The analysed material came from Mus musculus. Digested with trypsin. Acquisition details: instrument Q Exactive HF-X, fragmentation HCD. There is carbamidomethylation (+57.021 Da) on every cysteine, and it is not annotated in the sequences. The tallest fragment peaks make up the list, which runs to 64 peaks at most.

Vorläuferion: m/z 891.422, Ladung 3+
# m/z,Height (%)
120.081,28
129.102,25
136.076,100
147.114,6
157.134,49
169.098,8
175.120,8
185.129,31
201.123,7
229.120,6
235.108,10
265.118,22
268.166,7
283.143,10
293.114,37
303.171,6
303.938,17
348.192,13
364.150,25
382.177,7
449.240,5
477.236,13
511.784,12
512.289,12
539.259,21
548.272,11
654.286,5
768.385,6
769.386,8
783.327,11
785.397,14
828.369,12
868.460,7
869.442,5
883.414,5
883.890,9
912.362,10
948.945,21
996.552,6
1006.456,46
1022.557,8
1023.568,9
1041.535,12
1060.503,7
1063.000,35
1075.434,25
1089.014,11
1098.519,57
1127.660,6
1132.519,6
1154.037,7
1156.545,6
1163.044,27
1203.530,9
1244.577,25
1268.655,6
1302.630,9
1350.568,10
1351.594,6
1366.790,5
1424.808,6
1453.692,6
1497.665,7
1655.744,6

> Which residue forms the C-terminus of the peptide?
Arginine, written R.

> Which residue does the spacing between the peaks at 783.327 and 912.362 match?
Difference 129.035, in line with glutamate (E) (residue mass 129.043).

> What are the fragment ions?
y1 +R (175.120) | y4 +SYN (539.259) | y5 +D (654.286) | y6 +E (783.327) | y7 +E (912.362) | y8 +Y (1075.434) | y9 +K (1203.530) | y11 +FF (1497.665) | y13 +SA (1655.744) | y13²⁺ (828.369) | y15²⁺ +LQ (948.945) | y16²⁺ +D (1006.456) | y17²⁺ +L (1063.000) | y18²⁺ +A (1098.519) | y19²⁺ +E (1163.044) | y20²⁺ +Y (1244.577) | b2 +AL (185.129) | b3 +Y (348.192) | b4 +E (477.236) | b5 +A (548.272) | y14-NH3²⁺ (883.890) | y19-H2O²⁺ (1154.037) | a2 (157.134) | a4 (449.240) | internal LD-CO (201.123) | internal LD (229.120) | internal YE-CO (265.118) | internal YE (293.114) | internal YEA (364.150) | imm. F (120.081) | imm. Y (136.076)

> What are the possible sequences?
- ALYEALDLQSAFFKYEEDSYNR (99%)

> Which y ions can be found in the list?
y1, y4, y5, y6, y7, y8, y9, y11, y13, y15, y16, y17, y18, y19 and y20.